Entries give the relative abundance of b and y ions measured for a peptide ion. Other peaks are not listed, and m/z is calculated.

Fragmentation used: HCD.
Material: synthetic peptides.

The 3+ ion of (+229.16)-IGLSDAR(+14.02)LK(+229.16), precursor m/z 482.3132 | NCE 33
[
786.456 -- 0.010 [b6]
715.419 -- 0.340 [b5]
600.392 -- 0.010 [b4]
551.843 -- 0.030 [y8++]
513.360 -- 0.020 [b3]
489.360 -- 0.050 [y2]
478.790 -- 0.020 [b7++]
400.276 -- 0.010 [b2]
376.276 -- 0.040 [y1]
365.760 -- 1.000 [y4++]
343.254 -- 0.020 [b1]
]

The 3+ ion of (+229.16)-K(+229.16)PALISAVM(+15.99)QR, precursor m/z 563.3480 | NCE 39
[
1101.609 -- 0.077 [y10]
868.602 -- 0.077 [b4]
820.435 -- 0.038 [y7]
755.518 -- 0.038 [b3]
707.350 -- 0.154 [y6]
619.915 -- 0.308 [b8++]
587.428 -- 0.346 [b1]
570.381 -- 0.923 [b7++]
534.863 -- 0.808 [b6++]
491.347 -- 0.577 [b5++]
434.805 -- 1.000 [b4++]
378.263 -- 0.731 [b3++]
342.744 -- 0.077 [b2++]
303.178 -- 0.115 [y2]
294.218 -- 0.846 [b1++]
175.119 -- 0.385 [y1]
]

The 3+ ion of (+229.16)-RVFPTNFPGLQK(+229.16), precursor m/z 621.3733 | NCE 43
[
1245.694 -- 0.030 [b9]
1091.620 -- 0.040 [b7]
944.552 -- 0.630 [b6]
918.561 -- 0.030 [y6]
830.509 -- 0.180 [b5]
771.493 -- 0.570 [y5]
729.461 -- 0.040 [b4]
674.440 -- 0.850 [y4]
632.408 -- 0.220 [b3]
623.351 -- 0.030 [b9++]
617.418 -- 0.290 [y3]
546.314 -- 0.040 [b7++]
504.334 -- 0.800 [y2]
485.340 -- 0.140 [b2]
472.779 -- 0.580 [b6++]
415.758 -- 0.240 [b5++]
386.271 -- 0.490 [b1]
376.276 -- 1.000 [y1]
365.234 -- 0.270 [b4++]
316.708 -- 0.200 [b3++]
309.213 -- 0.020 [y3++]
243.174 -- 0.080 [b2++]
193.639 -- 0.230 [b1++]
]

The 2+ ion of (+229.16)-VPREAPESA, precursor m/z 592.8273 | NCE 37
[
1008.568 -- 0.070 [b7]
856.416 -- 0.860 [y8]
782.472 -- 0.060 [b5]
759.363 -- 0.020 [y7]
711.435 -- 0.050 [b4]
582.393 -- 0.030 [b3]
548.303 -- 0.360 [b8++]
504.787 -- 0.970 [b7++]
474.219 -- 0.090 [y5]
440.266 -- 0.150 [b6++]
403.182 -- 0.490 [y4]
391.740 -- 0.340 [b5++]
356.221 -- 0.370 [b4++]
329.239 -- 1.000 [b1]
306.130 -- 0.040 [y3]
177.087 -- 0.370 [y2]
]

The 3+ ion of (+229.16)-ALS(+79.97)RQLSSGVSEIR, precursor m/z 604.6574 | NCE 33
[
1075.574 -- 0.020 [y10]
947.516 -- 0.030 [y9]
834.432 -- 0.100 [y8]
762.885 -- 0.020 [b12++]
747.400 -- 0.060 [y7]
660.367 -- 0.070 [y6]
616.341 -- 0.060 [y11++]
603.346 -- 0.020 [y5]
504.278 -- 0.050 [y4]
489.770 -- 0.010 [b6++]
417.246 -- 0.010 [y3]
414.291 -- 0.030 [b2]
369.199 -- 0.010 [b4++]
301.207 -- 0.050 [b1]
288.203 -- 1.000 [y2]
175.119 -- 0.280 [y1]
]

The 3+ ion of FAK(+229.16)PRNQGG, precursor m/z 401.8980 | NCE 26
[
628.316 -- 1.000 [y6]
576.371 -- 0.110 [b3]
564.827 -- 0.120 [b8++]
536.317 -- 0.150 [b7++]
528.809 -- 0.270 [y8++]
493.291 -- 0.550 [y7++]
472.287 -- 0.050 [b6++]
314.662 -- 0.090 [y6++]
288.689 -- 0.250 [b3++]
219.113 -- 0.320 [b2]
133.061 -- 0.090 [y2]
]

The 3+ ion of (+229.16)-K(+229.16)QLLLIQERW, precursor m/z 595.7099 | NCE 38
[
1198.694 -- 0.090 [y9]
1167.823 -- 0.020 [b6]
1070.636 -- 0.070 [y8]
1054.739 -- 0.030 [b5]
957.552 -- 0.170 [y7]
941.655 -- 0.040 [b4]
844.468 -- 0.230 [y6]
828.571 -- 0.030 [b3]
731.383 -- 0.190 [y5]
715.487 -- 0.030 [b2]
712.966 -- 0.180 [b8++]
648.444 -- 0.260 [b7++]
618.299 -- 0.140 [y4]
587.428 -- 0.060 [b1]
584.415 -- 0.430 [b6++]
527.873 -- 1.000 [b5++]
490.241 -- 0.060 [y3]
471.331 -- 0.790 [b4++]
414.789 -- 0.670 [b3++]
361.198 -- 0.240 [y2]
358.247 -- 0.490 [b2++]
294.218 -- 0.220 [b1++]
205.097 -- 0.080 [y1]
]

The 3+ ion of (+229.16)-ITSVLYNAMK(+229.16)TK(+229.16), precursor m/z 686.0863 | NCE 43
[
1426.849 -- 0.040 [y8]
1313.765 -- 0.060 [y7]
1222.670 -- 0.030 [b9]
1150.702 -- 0.190 [y6]
1091.630 -- 0.100 [b8]
1036.659 -- 0.100 [y5]
1020.593 -- 0.120 [b7]
965.622 -- 0.100 [y4]
906.550 -- 0.180 [b6]
857.502 -- 0.090 [y11++]
834.581 -- 0.160 [y3]
806.978 -- 0.050 [y10++]
790.468 -- 0.060 [b10++]
763.462 -- 0.040 [y9++]
743.486 -- 0.570 [b5]
713.928 -- 0.130 [y8++]
657.386 -- 0.150 [y7++]
630.402 -- 0.810 [b4]
575.855 -- 0.160 [y6++]
531.334 -- 0.630 [b3]
518.833 -- 0.140 [y5++]
483.315 -- 0.130 [y4++]
477.323 -- 0.560 [y2]
444.302 -- 0.330 [b2]
417.794 -- 0.080 [y3++]
376.276 -- 0.950 [y1]
343.254 -- 1.000 [b1]
]

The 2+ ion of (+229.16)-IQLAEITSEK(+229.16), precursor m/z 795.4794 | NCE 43
[
1247.704 -- 0.020 [y9]
1119.646 -- 0.030 [y8]
1006.562 -- 0.070 [y7]
998.608 -- 0.030 [b7]
935.525 -- 0.050 [y6]
897.561 -- 0.080 [b6]
806.482 -- 0.090 [y5]
784.477 -- 0.380 [b5]
693.398 -- 0.210 [y4]
655.434 -- 0.270 [b4]
592.350 -- 0.190 [y3]
584.397 -- 0.320 [b3]
505.318 -- 0.130 [y2]
471.313 -- 0.970 [b2]
376.276 -- 0.500 [y1]
343.254 -- 1.000 [b1]
]

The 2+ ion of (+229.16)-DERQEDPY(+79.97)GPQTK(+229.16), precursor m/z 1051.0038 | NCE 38
[
1214.566 -- 0.020 [y8]
1099.539 -- 0.410 [y7]
1002.486 -- 1.000 [y6]
887.442 -- 0.090 [b5]
878.909 -- 0.080 [y12++]
814.388 -- 0.020 [y11++]
759.456 -- 0.120 [y5]
758.399 -- 0.020 [b4]
702.435 -- 0.090 [y4]
630.341 -- 0.060 [b3]
501.738 -- 0.010 [b6++]
477.323 -- 0.100 [y2]
474.240 -- 0.030 [b2]
376.276 -- 0.140 [y1]
345.197 -- 0.060 [b1]
]

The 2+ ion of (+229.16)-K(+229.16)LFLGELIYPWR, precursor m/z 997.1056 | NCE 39
[
1406.783 -- 0.140 [y11]
1372.897 -- 0.180 [b8]
1293.699 -- 0.170 [y10]
1259.813 -- 0.250 [b7]
1146.729 -- 0.270 [b6]
1033.547 -- 0.100 [y8]
960.665 -- 0.170 [b4]
847.482 -- 0.120 [y6]
768.484 -- 0.140 [b9++]
700.512 -- 0.230 [b2]
686.952 -- 0.450 [b8++]
630.410 -- 1.000 [b7++]
621.314 -- 0.200 [y4]
587.428 -- 0.520 [b1]
573.868 -- 0.560 [b6++]
458.251 -- 0.430 [y3]
175.119 -- 0.480 [y1]
]

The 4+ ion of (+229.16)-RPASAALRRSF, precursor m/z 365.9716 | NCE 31
[
783.467 -- 0.062 [b6]
712.430 -- 0.094 [b5]
641.393 -- 0.047 [b4]
538.304 -- 0.609 [y10++]
526.830 -- 0.094 [b8++]
489.778 -- 0.375 [y9++]
454.259 -- 0.844 [y8++]
448.779 -- 0.156 [b7++]
432.600 -- 0.047 [b10+++]
410.743 -- 0.219 [y7++]
409.219 -- 0.172 [y3]
403.589 -- 0.172 [b9+++]
392.237 -- 1.000 [b6++]
386.271 -- 0.047 [b1]
375.224 -- 0.078 [y6++]
359.205 -- 0.125 [y10+++]
356.719 -- 0.625 [b5++]
351.556 -- 0.203 [b8+++]
339.706 -- 0.031 [y5++]
321.200 -- 0.312 [b4++]
277.684 -- 0.094 [b3++]
253.118 -- 0.047 [y2]
193.639 -- 0.516 [b1++]
166.086 -- 0.188 [y1]
]